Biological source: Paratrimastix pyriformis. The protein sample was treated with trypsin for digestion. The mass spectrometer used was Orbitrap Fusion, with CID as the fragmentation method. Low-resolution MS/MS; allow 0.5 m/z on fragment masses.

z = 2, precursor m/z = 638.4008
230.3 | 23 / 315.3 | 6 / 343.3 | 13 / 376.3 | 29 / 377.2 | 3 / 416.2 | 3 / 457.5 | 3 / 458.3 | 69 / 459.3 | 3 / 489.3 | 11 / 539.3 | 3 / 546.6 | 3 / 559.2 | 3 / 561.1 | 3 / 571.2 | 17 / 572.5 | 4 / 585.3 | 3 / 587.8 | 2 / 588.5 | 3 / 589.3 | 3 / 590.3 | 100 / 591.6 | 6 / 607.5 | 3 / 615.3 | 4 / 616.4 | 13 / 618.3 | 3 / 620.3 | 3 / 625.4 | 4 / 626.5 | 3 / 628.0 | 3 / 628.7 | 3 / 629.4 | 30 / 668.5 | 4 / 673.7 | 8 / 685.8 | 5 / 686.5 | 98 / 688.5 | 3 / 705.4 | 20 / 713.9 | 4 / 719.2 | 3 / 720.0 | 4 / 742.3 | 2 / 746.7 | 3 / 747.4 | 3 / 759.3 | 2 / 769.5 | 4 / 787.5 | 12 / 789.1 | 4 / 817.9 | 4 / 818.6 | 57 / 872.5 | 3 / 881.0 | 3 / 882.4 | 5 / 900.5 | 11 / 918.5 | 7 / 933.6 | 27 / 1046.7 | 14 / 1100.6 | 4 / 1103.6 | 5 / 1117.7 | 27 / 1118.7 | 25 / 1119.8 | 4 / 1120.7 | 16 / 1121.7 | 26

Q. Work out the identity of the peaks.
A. 376.3: y1 +K[TMT6plex] | 489.3: y2 +L | 590.3: y3 +T | 705.4: y4 +D | 818.6: y5 +L | 933.6: y6 +D | 343.3: b1 +[TMT6plex]-L | 458.3: b2 +D | 571.2: b3 +L | 686.5: b4 +D | 787.5: b5 +T | 900.5: b6 +L | 688.5: y4-NH3 | 668.5: b4-H2O | 769.5: b5-H2O | 315.3: a1 | 629.4: parent-H2O²⁺ | 377.2: y1+i | 459.3: b2+i

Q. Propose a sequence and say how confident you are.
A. [TMT6plex]-LDLDTLK[TMT6plex], probability 0.99

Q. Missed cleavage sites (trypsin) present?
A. None.

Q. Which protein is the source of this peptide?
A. Syntaxin 5 (PAPYR_2339, A0ABQ8USI1), residues 88 to 94.

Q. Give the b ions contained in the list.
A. b1, b2, b3, b4, b5 and b6.